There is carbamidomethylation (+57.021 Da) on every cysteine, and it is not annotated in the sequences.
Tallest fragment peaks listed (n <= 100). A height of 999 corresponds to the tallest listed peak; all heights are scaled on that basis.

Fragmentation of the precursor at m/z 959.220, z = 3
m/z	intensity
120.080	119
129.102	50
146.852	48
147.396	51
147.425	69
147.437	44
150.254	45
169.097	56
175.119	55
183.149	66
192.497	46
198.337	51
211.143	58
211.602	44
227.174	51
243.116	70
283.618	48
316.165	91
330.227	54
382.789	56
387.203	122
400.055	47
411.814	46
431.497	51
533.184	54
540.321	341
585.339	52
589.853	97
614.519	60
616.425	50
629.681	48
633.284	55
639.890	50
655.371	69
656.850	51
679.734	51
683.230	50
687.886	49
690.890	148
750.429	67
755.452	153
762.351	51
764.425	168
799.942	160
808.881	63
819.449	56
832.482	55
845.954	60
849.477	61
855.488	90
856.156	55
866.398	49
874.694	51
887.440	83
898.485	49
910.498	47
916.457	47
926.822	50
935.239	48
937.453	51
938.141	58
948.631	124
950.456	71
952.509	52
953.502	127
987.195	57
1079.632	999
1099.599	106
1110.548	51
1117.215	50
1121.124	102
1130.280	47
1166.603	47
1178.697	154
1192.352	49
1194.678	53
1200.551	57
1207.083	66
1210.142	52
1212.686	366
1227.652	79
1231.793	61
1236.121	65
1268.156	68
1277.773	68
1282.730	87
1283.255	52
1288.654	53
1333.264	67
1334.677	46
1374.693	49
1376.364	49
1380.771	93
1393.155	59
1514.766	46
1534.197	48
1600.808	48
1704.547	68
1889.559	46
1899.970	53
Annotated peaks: immonium F = 120.08, y1 = 175.12, a2 = 183.15, b2 = 211.14, int. PAF = 316.17, int. PAFA = 387.20, y9^2 = 540.32, int. PAFAVV = 585.34, y10^2 = 589.85, y6 = 755.45, y15^2 = 832.48, y23^3 = 855.49, y9 = 1079.63, b10 = 1099.60, y20^2 = 1121.12, y10 = 1178.70, b11-18 = 1194.68, b11 = 1212.69, y11 = 1277.77, y23^2 = 1282.73, y24^2 = 1333.26, b13 = 1380.77
ID: LPTPLLTAEYLPAFAVVPNIPNLKQR
Est. probability: 90%
PTMs: none; Elemental formula: C136H219N33O35; Calculated monoisotopic mass: 2874.6371 Da; Intensity explained: 42%; Observed mass: 2874.638 Da

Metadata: Conditions of this sample: run type: standard. Fragmentation was done with HCD. Origin: chemical peptide synthesis.